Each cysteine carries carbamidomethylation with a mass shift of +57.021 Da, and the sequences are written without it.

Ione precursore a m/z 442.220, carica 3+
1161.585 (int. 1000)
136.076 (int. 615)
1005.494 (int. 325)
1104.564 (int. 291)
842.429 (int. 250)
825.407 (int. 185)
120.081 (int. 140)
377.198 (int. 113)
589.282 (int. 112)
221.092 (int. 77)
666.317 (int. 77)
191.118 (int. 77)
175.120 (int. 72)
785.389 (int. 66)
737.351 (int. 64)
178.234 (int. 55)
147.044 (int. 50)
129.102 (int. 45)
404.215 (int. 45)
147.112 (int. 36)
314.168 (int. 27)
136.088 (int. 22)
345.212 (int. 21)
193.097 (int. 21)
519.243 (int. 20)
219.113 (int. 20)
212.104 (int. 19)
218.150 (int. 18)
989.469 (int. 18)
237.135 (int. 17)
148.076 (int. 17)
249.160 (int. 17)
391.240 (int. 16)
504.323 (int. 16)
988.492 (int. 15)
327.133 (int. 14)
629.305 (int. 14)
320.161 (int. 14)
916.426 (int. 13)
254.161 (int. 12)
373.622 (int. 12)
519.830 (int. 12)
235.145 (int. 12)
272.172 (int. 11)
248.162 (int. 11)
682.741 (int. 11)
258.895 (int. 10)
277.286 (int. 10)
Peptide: YGVYPRPDMAR
Certainty: confident
Alternatives: none
Chemical formula: C59H89N17O16S
Theoretical neutral mass: 1323.6394 Da
Share of listed intensity explained: 75%
Backbone bonds with an ion: 7 of 10
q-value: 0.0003
Organism: Trichoplusia ni
Neutral mass: 1323.638 Da
Order taken from the database: P5-R6, P7-D8, M9-A10
Peak identities: 136.08 imm(Y), 175.12 y1, 193.10 a2, 221.09 b2, 254.16 PR internal, 320.16 b3, 377.20 y3, 589.28 y5, 825.41 y7-NH3, 842.43 y7, 1005.49 y8, 1104.56 y9, 1161.59 y10

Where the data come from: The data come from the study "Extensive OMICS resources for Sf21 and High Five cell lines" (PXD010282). Organisms in this study: Spodoptera frugiperda and Trichoplusia ni. Sample conditions: strain: High Five; material: cells; extract: tryptic peptides, high pH reversed-phase prefractionated; method: MaxQuant Andromeda peak list, HCD FTMS. The proteins underwent trypsin digestion. The peak lists were processed by MaxQuant, which moves fragments of known charge to their 1+ m/z.